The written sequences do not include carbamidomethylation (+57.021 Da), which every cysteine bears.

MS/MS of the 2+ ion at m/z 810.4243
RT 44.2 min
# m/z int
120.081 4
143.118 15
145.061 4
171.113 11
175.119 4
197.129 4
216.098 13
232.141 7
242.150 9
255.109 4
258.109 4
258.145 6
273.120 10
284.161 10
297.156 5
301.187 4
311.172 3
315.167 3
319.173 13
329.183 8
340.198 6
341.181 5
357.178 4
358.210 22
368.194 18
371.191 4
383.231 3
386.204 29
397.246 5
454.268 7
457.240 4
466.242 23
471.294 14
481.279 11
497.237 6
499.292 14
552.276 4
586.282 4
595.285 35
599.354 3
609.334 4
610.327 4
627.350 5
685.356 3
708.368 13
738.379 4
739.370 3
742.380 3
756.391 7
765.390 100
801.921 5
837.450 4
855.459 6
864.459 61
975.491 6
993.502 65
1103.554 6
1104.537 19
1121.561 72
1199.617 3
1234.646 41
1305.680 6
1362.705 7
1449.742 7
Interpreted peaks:
ion	m/z
y1+ +R	175.12
y2+ +G	232.14
y3+ +S	319.17
y4+ +F	466.24
y5+ +E	595.29
y6+ +I	708.37
y7+ +G	765.39
y8+ +V	864.46
y9+ +E	993.50
y10+ +Q	1121.56
y11+ +L	1234.65
y12+ +A	1305.68
y13+ +G	1362.71
y14+ +S	1449.74
b2+ +GL	171.11
b3+ +S	258.15
b4+ +G	315.17
b5+ +A	386.20
b6+ +L	499.29
b7+ +Q	627.35
b8+ +E	756.39
b9+ +V	855.46
y9-H2O+	975.49
y10-H2O+	1103.55
y10-NH3+	1104.54
y10-H2O++	552.28
b4-H2O+	297.16
b5-H2O+	368.19
b6-H2O+	481.28
b7-H2O+	609.33
b7-NH3+	610.33
b8-H2O+	738.38
b8-NH3+	739.37
b9-H2O+	837.45
a2+	143.12
a5+	358.21
a6+	471.29
a7+	599.35
internal SG	145.06
internal SGA	216.10
internal LQ	242.15
internal QE	258.11
internal LSGA	329.18
internal QEV	357.18
internal LQE	371.19
Imm-F	120.08
Candidate: GLSGALQEVGIEFSGR
How sure: 0.99
Alternative assignments: none close
Modifications: none
Formula: C70H114N20O24
Organism: Homo sapiens
Neutral mass: 1618.834 Da
Residues the ladder does not order: G1-L2

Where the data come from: Source species: Homo sapiens. The digestion used trypsin. Note that fragmentation was by HCD.